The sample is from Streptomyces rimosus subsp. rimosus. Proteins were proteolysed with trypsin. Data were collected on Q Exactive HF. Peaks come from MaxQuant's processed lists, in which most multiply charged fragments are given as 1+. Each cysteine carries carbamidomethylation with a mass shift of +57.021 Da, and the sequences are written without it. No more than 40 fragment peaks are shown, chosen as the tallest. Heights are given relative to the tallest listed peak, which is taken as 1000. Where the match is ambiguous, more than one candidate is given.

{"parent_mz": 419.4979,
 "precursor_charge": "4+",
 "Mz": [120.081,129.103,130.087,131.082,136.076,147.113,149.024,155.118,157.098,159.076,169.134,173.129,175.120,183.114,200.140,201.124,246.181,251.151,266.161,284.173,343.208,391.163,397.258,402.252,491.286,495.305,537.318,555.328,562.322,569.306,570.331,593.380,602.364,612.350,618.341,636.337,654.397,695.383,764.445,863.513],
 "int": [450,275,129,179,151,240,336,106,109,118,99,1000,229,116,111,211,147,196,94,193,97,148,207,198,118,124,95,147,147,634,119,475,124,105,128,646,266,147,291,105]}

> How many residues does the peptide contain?
16 residues in total.

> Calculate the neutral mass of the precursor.
Take the m/z, subtract 1.00728, multiply what remains by 4, and you get 1673.962 Da.

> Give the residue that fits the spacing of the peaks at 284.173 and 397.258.
Difference 113.085, in line with leucine or isoleucine (L/I) (residue mass 113.084).

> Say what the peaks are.
147.113 y1 | 284.173 y2 | 397.258 y3 | 593.380 y5 | 764.445 y7 | 863.513 y8 | 159.076 b2 | 612.350 b6 | 129.103 y1-H2O | 130.087 y1-NH3 | 266.161 y2-H2O | 695.383 b7-H2O | 131.082 a2

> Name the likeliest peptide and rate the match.
GTSRPITVVGNPVLHK (99%)